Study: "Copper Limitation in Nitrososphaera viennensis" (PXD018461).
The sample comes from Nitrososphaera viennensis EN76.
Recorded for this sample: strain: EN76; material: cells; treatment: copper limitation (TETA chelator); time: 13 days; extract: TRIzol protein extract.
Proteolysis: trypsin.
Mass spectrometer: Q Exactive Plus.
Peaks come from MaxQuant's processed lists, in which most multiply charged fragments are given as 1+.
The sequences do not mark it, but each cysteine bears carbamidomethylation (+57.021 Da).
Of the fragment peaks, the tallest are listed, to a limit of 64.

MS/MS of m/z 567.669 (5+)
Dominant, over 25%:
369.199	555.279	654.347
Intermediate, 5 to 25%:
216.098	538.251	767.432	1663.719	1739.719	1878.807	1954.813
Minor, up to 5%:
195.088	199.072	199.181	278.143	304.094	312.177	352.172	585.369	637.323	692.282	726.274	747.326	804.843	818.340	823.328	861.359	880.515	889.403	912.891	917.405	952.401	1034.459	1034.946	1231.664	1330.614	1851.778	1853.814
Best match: SQDEEHIGHVMKEMDGMIIVWGHR
Match confidence: 0.90
Modified residues: none; Intensity explained: 82%; Cleavages seen: 9 of 23; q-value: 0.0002; Organism: Nitrososphaera viennensis; Observed mass: 2833.309 Da; Residues the ladder does not order: S1-Q2, D3-H6, I7-M17
Fragment assignments: [(195.088, "internal-GH"), (199.072, "b2-NH3"), (216.098, "b2"), (278.143, "y4++"), (304.094, "internal-MDG"), (312.177, "y2"), (352.172, "y3-NH3"), (369.199, "y3"), (538.251, "y4-NH3"), (555.279, "y4"), (637.323, "y5-NH3"), (654.347, "y5"), (726.274, "b6"), (767.432, "y6"), (880.515, "y7"), (1034.459, "b18++"), (1330.614, "b23++"), (1954.813, "b17")]